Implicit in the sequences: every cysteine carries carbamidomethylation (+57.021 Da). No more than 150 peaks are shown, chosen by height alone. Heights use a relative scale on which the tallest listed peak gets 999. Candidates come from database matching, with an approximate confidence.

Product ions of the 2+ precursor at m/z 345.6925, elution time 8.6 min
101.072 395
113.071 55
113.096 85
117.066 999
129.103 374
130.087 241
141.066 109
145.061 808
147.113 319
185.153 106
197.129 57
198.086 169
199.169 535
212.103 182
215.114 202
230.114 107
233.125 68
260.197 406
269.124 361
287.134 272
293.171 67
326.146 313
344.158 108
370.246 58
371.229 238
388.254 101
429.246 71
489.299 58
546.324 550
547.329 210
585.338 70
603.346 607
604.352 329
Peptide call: SGGTQLK
Certainty: 99%
Precursor error: -0.5 ppm | Intensity explained: 79% | Order taken from the database: none
Peak assignments: 117.066 [a2], 145.061 [b2], 603.346 [y6], 546.324 [y5], 260.197 [y2], 101.072 [immonium Q], 129.103 [y1-H2O], 269.124 [int(GTQ-H2O)], 604.352 [y6 M+1], 147.113 [y1], 287.134 [int(GTQ)], 130.087 [y1-NH3], 371.229 [y3-NH3], 547.329 [y5 M+1], 212.103 [int(TQ-H2O)], 344.158 [int(GGTQ)], 230.114 [int(TQ)], 388.254 [y3], 585.338 [y6-H2O], 293.171 [y6-H2O 2+], 370.246 [y3-H2O], 489.299 [y4]

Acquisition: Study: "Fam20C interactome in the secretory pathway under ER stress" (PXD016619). The sample originates from Homo sapiens. Experimental condition: strain: HepG2; material: cells; genotype: FLAG-tagged Fam20C overexpression; extract: anti-FLAG immunoprecipitation, in-gel digest. Digest: trypsin. Mass spectrometer: Q Exactive. Fragmentation method: HCD.